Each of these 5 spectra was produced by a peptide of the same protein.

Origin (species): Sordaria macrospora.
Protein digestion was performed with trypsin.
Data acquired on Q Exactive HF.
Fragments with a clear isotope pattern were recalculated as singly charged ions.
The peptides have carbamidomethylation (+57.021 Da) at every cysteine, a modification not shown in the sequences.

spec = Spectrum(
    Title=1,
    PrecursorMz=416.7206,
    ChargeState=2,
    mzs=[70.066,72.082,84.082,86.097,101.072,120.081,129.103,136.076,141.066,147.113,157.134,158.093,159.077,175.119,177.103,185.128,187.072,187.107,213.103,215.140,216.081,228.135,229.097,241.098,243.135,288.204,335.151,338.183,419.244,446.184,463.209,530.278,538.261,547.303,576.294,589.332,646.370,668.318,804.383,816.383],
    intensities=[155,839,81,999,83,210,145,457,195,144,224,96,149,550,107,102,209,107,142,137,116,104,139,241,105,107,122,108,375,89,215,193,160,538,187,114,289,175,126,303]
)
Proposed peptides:
  ADVQMLR: 0.99
Ion assignments: y1 = 175.12; y2 = 288.20; y3 = 419.24; y4 = 547.30; y5 = 646.37; b2 = 187.07; y1-NH3 = 158.09; y4-NH3 = 530.28; a2 = 159.08; internal VQ = 228.14; Imm-V = 72.08; Imm-L/I = 86.10; Imm-Q = 101.07

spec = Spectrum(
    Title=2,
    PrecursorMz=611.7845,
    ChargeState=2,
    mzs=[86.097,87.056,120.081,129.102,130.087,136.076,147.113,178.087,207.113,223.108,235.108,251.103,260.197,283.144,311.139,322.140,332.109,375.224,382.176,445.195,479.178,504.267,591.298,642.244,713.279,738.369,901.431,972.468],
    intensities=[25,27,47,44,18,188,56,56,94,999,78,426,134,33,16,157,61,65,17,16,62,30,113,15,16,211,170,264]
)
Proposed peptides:
  SYAYFSEDLK: 0.99
Ion assignments: y1 = 147.11; y2 = 260.20; y3 = 375.22; y4 = 504.27; y5 = 591.30; y6 = 738.37; y7 = 901.43; y8 = 972.47; b2 = 251.10; b3 = 322.14; y1-H2O = 129.10; y1-NH3 = 130.09; a2 = 223.11; internal YA-CO = 207.11; internal YA = 235.11; internal YF-CO = 283.14; internal YF = 311.14; internal SED = 332.11; internal AYF = 382.18; internal SEDL = 445.20; internal FSED = 479.18; Imm-L/I = 86.10; Imm-F = 120.08; Imm-Y = 136.08

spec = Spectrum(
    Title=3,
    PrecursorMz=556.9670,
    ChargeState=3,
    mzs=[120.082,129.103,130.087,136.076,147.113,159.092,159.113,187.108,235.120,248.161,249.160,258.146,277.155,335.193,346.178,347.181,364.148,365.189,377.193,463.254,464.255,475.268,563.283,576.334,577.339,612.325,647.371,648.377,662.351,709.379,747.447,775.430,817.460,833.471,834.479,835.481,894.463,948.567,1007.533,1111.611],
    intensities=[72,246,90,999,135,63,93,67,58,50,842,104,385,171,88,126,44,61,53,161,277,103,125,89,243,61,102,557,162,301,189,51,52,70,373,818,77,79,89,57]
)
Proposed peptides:
  KATDFVLANPHAAWK: 0.99
Ion assignments: y1 = 147.11; y4 = 475.27; y5 = 612.33; y6 = 709.38; y8 = 894.46; y9 = 1007.53; b5 = 563.28; b6 = 662.35; b7 = 775.43; y1-H2O = 129.10; y1-NH3 = 130.09; Imm-F = 120.08; Imm-W = 159.09

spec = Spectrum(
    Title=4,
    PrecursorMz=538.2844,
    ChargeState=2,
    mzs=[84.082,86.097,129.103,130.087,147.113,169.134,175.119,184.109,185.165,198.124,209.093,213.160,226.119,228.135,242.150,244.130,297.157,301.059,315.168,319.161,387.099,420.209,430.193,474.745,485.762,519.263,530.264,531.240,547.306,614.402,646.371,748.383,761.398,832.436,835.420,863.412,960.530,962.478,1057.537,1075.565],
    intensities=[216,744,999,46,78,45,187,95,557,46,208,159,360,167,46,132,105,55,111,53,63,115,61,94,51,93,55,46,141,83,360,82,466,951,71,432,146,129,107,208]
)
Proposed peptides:
  DKADVQMLR: 0.95
Ion assignments: y1 = 175.12; y4 = 547.31; y5 = 646.37; y6 = 761.40; y7 = 832.44; y8 = 960.53; b2 = 244.13; b3 = 315.17; b4 = 430.19; b2-H2O = 226.12; b3-H2O = 297.16; parent = 1075.57; internal VQ = 228.14; Imm-K-NH3 = 84.08; Imm-L/I = 86.10

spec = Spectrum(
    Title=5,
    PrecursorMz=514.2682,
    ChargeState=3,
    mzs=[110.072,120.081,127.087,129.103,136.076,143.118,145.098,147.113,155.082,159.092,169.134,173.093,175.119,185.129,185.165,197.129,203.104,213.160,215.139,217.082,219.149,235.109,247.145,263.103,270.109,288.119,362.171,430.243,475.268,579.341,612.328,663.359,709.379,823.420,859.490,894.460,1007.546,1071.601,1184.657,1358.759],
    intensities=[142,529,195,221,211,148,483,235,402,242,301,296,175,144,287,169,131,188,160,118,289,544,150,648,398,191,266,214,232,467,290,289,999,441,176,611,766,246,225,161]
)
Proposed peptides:
  ATDFVLANPHAAWK: 0.99
Ion assignments: y1 = 147.11; y4 = 475.27; y5 = 612.33; y6 = 709.38; y7 = 823.42; y8 = 894.46; y9 = 1007.55; b2 = 173.09; b3 = 288.12; y1-H2O = 129.10; b2-H2O = 155.08; b3-H2O = 270.11; a2 = 145.10; internal LA = 185.13; internal VL-CO = 185.17; internal VL = 213.16; internal TD = 217.08; internal FV-CO = 219.15; internal DF-CO = 235.11; internal FV = 247.15; internal DF = 263.10; internal DFV = 362.17; Imm-H = 110.07; Imm-F = 120.08; Imm-W = 159.09

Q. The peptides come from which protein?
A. 4-amino-5-hydroxymethyl-2-methylpyrimidine phosphate synthase (SMACR_07852, A0A8S8ZRN8).

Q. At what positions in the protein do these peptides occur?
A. DKADVQMLR (178-186), ADVQMLR (180-186), KATDFVLANPHAAWK (226-240), ATDFVLANPHAAWK (227-240), SYAYFSEDLK (261-270).

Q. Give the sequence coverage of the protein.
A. Of the 340 residues in the protein, the peptides cover 34, or 10%.